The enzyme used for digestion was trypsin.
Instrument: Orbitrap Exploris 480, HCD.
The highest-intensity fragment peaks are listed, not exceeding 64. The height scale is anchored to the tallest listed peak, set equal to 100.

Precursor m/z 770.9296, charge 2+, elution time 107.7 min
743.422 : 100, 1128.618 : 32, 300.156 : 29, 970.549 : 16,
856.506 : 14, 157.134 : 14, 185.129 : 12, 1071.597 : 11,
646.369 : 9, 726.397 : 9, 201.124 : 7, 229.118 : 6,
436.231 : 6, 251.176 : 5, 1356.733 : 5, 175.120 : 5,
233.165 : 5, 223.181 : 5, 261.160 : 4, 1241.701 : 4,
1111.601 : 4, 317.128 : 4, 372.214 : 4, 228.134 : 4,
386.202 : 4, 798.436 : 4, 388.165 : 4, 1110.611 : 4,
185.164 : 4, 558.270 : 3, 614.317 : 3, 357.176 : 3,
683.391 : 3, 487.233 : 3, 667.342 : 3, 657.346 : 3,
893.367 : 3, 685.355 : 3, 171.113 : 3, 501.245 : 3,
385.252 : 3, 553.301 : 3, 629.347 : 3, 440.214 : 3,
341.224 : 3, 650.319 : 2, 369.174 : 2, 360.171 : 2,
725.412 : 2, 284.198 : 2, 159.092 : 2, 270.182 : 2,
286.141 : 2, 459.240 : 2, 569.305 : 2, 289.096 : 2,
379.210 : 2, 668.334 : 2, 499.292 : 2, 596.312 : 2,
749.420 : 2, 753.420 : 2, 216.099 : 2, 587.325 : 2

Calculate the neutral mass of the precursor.
Result 1539.845 Da; calc: (m/z − 1.00728) × 2.

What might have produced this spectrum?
{"ALDLGTNLPPLGGFR": "99%"}

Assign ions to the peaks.
157.134 a_2+ | 171.113 int. LG | 175.120 y_1+ | 185.129 b_2+ | 201.124 int. LD-CO | 216.099 int. TN | 228.134 int. NL | 229.118 int. LD | 286.141 int. DLG | 300.156 b_3+ | 372.214 y_7++ | 379.210 y_3+ | 386.202 int. LGTN | 436.231 y_4+ | 553.301 b_6-H2O+ | 569.305 int. PPLGGF | 629.347 y_6-NH3+ | 646.369 y_6+ | 667.342 b_7-H2O+ | 685.355 b_7+ | 726.397 y_7-NH3+ | 743.422 y_7+ | 798.436 b_8+ | 856.506 y_8+ | 970.549 y_9+ | 1071.597 y_10+ | 1110.611 y_11-H2O+ | 1111.601 y_11-NH3+ | 1128.618 y_11+ | 1241.701 y_12+ | 1356.733 y_13+